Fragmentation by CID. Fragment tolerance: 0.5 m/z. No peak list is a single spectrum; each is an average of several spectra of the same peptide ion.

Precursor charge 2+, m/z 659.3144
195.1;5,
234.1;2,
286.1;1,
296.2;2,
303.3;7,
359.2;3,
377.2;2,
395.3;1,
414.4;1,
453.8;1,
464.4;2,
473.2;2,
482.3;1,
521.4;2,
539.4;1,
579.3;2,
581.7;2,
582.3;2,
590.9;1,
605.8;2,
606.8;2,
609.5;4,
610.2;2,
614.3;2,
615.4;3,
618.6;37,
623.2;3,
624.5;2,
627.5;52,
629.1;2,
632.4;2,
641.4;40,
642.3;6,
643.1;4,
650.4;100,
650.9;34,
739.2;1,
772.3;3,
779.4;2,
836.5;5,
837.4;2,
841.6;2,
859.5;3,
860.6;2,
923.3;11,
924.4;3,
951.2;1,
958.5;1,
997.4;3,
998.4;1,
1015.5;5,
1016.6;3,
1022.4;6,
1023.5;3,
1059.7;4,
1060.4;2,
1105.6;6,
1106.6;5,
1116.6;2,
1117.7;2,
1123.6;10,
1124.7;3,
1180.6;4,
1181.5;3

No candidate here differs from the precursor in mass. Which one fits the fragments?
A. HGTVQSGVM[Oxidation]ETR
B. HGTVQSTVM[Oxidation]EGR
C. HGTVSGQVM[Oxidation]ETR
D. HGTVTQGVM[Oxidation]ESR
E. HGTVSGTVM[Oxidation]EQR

E
In terms of matched b and y ions, the counts are 11 for A, 10 for B, 14 for C, 10 for D and 16 for E.

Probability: 99%
Annotation:
b2	195.1
b3	296.2
y2	303.3
b4-H2O	377.2
y4	579.3
precursor-H2O^2+	650.4
y7	836.5
y7 isotope	837.4
y8	923.3
y8 isotope	924.4
b10-H2O	997.4
b10-H2O isotope	998.4
b10	1015.5
b10 isotope	1016.6
y10-H2O	1105.6
y10	1123.6
y10 isotope	1124.7
y11	1180.6
y11 isotope	1181.5